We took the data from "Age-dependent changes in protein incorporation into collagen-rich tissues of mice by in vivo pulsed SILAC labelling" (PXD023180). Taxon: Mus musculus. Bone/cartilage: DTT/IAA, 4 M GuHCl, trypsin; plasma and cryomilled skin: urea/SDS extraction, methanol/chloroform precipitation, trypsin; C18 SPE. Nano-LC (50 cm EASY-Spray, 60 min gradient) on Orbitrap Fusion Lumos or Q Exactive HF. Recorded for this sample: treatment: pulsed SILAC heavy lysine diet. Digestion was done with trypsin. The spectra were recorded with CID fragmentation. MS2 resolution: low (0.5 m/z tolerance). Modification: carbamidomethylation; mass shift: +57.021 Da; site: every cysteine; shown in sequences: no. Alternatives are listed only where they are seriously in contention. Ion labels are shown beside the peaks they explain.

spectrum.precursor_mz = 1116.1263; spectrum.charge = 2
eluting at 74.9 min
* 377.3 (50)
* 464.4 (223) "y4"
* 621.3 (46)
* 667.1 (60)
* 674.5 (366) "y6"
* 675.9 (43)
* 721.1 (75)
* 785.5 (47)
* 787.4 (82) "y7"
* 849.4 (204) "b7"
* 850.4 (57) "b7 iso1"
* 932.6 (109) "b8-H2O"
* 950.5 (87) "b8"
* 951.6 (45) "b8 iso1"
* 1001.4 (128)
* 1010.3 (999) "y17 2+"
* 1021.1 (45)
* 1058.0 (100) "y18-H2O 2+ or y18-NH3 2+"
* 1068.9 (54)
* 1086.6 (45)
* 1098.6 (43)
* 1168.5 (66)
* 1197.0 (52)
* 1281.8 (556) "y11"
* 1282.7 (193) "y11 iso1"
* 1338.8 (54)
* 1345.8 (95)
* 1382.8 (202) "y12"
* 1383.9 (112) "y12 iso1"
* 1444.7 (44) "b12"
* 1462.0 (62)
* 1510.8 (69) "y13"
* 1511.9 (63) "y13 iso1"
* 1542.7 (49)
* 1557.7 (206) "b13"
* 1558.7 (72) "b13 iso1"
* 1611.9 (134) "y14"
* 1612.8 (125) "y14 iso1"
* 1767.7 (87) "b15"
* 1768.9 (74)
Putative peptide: VIPYFTQTPYSFLPLPTIK[Label:13C(6)] (0.90)
Calculated monoisotopic mass: 2230.2385 Da
Precursor mass error: -0.2 ppm
Share of listed intensity explained: 79%
Cleavages seen: 8 of 18
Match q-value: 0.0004
Source protein: Basement membrane-specific heparan sulfate proteoglycan core protein (Hspg2, Q05793)
Location: 2983-3001
Taxon: Mus musculus
Measured neutral mass: 2230.238 Da